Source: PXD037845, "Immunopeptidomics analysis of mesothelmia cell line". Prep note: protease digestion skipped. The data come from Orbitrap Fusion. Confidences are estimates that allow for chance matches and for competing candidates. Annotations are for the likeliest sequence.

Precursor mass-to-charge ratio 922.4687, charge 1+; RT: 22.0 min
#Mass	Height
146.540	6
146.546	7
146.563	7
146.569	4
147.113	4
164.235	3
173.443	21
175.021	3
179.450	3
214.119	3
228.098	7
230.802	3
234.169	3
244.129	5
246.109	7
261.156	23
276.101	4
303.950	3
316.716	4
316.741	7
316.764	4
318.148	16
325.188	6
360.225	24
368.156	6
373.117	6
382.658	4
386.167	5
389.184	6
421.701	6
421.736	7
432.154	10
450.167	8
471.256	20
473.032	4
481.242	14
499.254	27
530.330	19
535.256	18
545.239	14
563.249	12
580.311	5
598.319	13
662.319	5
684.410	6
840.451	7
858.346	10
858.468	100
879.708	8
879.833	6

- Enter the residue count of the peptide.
  The peptide has 9 residues.

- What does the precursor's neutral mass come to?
  From (m/z − 1.00728) × 1 we get 921.461 Da.

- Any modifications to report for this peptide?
  Yes, modified as follows: oxidation on M4.

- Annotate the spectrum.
  y1 (147.113) | b3 (246.109) | y2 (261.156) | int. AM(ox)G (276.101) | int. M(ox)GL (318.148) | y3 (360.225) | b5-CH4SO (386.167) | int. AM(ox)GL (389.184) | b5-H2O (432.154) | b5 (450.167) | b6-CH4SO (499.254) | y5 (530.330) | a6 (535.256) | b6-H2O (545.239) | b6 (563.249) | b7-CH4SO (598.319) | b7 (662.319) | y7-CH4SO (684.410) | prec-CH4SO (858.468)

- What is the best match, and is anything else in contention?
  {"SSAM(ox)GLVNK": 0.99}

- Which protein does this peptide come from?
  Histone-lysine N-methyltransferase ASH1L (ASH1L, Q9NR48), residues 394 to 402.

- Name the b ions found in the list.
  b3, b5, b6 and b7.